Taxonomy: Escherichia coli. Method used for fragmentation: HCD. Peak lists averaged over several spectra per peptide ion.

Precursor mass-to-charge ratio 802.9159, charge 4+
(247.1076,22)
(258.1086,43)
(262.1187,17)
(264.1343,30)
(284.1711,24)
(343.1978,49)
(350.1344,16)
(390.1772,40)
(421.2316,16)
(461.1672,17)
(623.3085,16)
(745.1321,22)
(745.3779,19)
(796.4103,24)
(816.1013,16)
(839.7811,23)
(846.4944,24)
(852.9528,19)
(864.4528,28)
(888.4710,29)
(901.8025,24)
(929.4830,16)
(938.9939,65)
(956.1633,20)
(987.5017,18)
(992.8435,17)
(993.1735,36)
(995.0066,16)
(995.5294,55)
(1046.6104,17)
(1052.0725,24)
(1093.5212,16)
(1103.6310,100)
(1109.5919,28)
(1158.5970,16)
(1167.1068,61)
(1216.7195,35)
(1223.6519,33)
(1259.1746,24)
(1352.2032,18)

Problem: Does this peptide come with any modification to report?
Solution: None to report.

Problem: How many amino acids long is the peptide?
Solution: 28 residues.

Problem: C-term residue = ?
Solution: Lysine [K].

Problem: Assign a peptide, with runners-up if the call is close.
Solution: TLQYGEALDDLLTAIKNKQNDLQAMHHK [firm]

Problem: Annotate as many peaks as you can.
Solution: 938.9939 [y16^2], 1167.1068 [y20^2], 995.5294 [y17^2], 343.1978 [b3], 258.1086 [int(GEA)], 1223.6519 [y21^2], 888.4710 [y15^2], 864.4528 [y7], 1109.5919 [y19^2], 796.4103 [y13^2], 1259.1746 [y22^2], 284.1711 [y2], 1052.0725 [y18^2], 901.8025 [y24^3], 839.7811 [y22^3], 956.1633 [y25^3], 852.9528 [y14^2], 1352.2032 [y24^2], 1093.5212 [y9], 623.3085 [y5], 350.1344 [int(YGE)], 816.1013 [y21^3], 1158.5970 [y20-NH3^2], 421.2316 [y3]

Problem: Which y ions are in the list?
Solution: y2, y3, y5, y7, y9, y13, y14, y15, y16, y17, y18, y19, y20, y21, y22, y24 and y25.